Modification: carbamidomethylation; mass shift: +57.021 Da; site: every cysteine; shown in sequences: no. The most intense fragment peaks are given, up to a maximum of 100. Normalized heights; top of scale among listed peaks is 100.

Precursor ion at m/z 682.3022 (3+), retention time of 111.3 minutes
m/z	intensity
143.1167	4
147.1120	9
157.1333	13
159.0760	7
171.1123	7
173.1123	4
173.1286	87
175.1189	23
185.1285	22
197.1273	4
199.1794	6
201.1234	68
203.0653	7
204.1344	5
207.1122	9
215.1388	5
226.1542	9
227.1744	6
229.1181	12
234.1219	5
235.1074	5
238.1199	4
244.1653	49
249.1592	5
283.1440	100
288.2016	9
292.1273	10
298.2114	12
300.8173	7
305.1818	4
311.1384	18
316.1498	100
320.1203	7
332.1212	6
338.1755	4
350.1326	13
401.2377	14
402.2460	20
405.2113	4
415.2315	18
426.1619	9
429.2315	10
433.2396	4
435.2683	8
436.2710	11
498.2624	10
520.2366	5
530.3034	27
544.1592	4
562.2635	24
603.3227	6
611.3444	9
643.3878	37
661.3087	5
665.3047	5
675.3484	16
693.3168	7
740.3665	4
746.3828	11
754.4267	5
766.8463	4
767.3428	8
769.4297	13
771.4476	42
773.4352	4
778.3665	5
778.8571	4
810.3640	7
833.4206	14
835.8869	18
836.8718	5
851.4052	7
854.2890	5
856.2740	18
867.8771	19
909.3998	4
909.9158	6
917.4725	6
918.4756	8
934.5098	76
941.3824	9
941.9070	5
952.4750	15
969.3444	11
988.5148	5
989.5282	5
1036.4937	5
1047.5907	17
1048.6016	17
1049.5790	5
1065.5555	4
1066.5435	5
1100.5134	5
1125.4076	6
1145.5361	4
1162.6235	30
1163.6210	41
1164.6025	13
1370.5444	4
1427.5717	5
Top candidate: YFDSFGDLSSASAIM(+15.99)GNPK and a sodium ion in place of a proton (+21.982 Da), position not fixed by the fragments
Match confidence: 90%
Peak assignments: [(283.1440, "a(2)"), (244.1653, "y(2)"), (562.2635, "y(5)"), (867.8771, "y(17) 2+"), (311.1384, "b(2)"), (415.2315, "y(4)"), (835.8869, "y(17)-CH4SO 2+"), (675.3484, "y(6)"), (833.4206, "y(8)"), (350.1326, "internal FDS"), (746.3828, "y(7)"), (498.2624, "y(5)-CH4SO"), (292.1273, "internal SFG"), (611.3444, "y(6)-CH4SO"), (147.1120, "y(1)"), (426.1619, "b(3)"), (226.1542, "y(2)-H2O"), (693.3168, "y(14) 2+"), (810.3640, "y(16) 2+"), (332.1212, "internal FDS-H2O"), (778.3665, "y(16)-CH4SO 2+"), (854.2890, "b(7)"), (1370.5444, "b(13)"), (338.1755, "y(6) 2+"), (766.8463, "y(15) 2+")]

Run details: Taxonomy: Rattus norvegicus. The sample: strain: Sprague-Dawley; material: liver; treatment: disulfiram; dose: 100 mg/kg body weight; medium: standard diet; time: 12 weeks. Proteins were proteolysed with trypsin. MS2 spectra: HCD, acquired on Q Exactive.